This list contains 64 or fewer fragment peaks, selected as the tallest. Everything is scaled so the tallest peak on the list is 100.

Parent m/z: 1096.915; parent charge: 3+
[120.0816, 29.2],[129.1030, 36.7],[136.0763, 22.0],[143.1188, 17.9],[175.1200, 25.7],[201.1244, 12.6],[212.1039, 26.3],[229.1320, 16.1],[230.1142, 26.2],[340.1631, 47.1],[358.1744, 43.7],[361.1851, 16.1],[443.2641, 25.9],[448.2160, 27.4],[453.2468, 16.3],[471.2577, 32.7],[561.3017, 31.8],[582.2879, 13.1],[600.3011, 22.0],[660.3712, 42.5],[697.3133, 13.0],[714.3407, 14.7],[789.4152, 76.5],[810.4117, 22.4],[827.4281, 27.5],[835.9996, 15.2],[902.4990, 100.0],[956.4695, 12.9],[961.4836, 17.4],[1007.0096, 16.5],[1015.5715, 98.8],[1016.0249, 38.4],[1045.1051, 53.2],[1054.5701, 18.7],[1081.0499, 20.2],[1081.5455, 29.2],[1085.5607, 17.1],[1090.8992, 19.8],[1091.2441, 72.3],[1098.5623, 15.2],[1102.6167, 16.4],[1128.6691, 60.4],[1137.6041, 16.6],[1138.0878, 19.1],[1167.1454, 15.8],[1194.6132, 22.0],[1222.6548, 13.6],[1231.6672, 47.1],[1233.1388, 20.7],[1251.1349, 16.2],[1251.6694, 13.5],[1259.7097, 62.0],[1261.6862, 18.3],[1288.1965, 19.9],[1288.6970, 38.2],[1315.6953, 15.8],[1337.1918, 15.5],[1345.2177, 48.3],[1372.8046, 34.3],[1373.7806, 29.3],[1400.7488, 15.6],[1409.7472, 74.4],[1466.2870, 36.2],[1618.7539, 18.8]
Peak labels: 120.0816 = Imm-F, 175.1200 = y1, 201.1244 = internal IS, 212.1039 = b3-H2O, 230.1142 = b3, 340.1631 = b4-H2O, 358.1744 = b4, 361.1851 = y3, 443.2641 = a5, 448.2160 = y4, 453.2468 = b5-H2O, 471.2577 = b5, 561.3017 = y5, 582.2879 = b6-H2O, 600.3011 = b6, 660.3712 = y6, 697.3133 = b7-NH3, 714.3407 = b7, 789.4152 = y7, 810.4117 = b8-NH3, 827.4281 = b8, 835.9996 = y15(2+), 902.4990 = y8, 956.4695 = b9, 1007.0096 = b18-NH3(2+), 1015.5715 = y9, 1045.1051 = y18(2+), 1081.0499 = b19(2+), 1081.5455 = b19(2+) 13C, 1090.8992 = precursor-H2O(3+), 1091.2441 = precursor-NH3(3+), 1102.6167 = y19(2+), 1128.6691 = y10, 1167.1454 = y20(2+), 1222.6548 = y21-H2O(2+), 1231.6672 = y21(2+), 1259.7097 = y11, 1288.1965 = y22(2+), 1288.6970 = y22(2+) 13C, 1345.2177 = y23(2+), 1372.8046 = y12, 1400.7488 = y24-H2O(2+), 1409.7472 = y24(2+), 1466.2870 = y25(2+), 1618.7539 = b14
Proposed sequence: AGTQIENIEEDFRDGLKLMLLLEVISGER
Probability: 99%
Not ruled out: -
PTMs: none; Calculated monoisotopic mass: 3287.7071 Da; Matched intensity: 80%; Protein: Alpha-actinin-1 (ACTN1, P12814); Position in protein: 48-76; Protein's organism: Homo sapiens

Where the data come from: Derived from Homo sapiens. Digestion: trypsin. Fragmentation by HCD.